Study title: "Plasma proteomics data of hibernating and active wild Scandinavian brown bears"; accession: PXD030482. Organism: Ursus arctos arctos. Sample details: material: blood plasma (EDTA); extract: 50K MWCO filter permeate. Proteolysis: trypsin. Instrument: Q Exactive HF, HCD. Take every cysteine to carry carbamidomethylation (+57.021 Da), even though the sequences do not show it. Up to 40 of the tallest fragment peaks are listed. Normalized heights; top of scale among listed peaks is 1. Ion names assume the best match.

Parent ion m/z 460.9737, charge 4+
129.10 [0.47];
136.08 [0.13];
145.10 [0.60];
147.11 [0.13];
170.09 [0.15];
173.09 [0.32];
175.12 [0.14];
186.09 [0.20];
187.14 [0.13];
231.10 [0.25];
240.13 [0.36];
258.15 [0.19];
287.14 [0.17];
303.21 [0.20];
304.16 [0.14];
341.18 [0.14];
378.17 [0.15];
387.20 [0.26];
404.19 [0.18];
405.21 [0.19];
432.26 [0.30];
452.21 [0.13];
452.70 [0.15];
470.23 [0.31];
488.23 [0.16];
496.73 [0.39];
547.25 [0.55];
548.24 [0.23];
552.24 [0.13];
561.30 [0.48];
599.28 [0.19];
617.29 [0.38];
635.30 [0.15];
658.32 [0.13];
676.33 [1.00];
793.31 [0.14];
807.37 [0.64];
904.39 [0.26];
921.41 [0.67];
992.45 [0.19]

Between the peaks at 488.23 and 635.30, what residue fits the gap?
Between the peaks lies a gap of 147.07, matching phenylalanine (F), for which the residue mass is 147.07.

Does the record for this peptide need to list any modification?
Nope.

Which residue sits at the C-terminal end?
Lysine, K.

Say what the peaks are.
y1 (147.11); y2 (303.21); y3 (432.26); y4 (561.30); y5 (676.33); y6 (807.37); y6++ (404.19); y7 (921.41); y8 (992.45); y8++ (496.73); y9++ (547.25); b2 (258.15); b4 (488.23); b5 (635.30); y1-H2O (129.10); y5-H2O (658.32); y7-NH3 (904.39); y7-NH3++ (452.70); b2-H2O (240.13); b3-H2O (341.18); b4-H2O (470.23); b5-H2O (617.29); int(TA-CO) (145.10); int(TA) (173.09); int(AN) (186.09); int(TE) (231.10); int(TAN) (287.14); int(TEF) (378.17)

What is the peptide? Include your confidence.
EKTEFLTANMDEERK (almost certain)

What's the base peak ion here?
Identity of m/z 676.33: y5 - the last 5 residues (DEERK), charge 1+.

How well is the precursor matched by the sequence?
The deviation from the calculated m/z of 460.9741 is -0.9 ppm.

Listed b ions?
b2, b4 and b5.

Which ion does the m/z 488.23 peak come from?
m/z 488.23, ion b4, the first 4 residues (EKTE), charge 1+.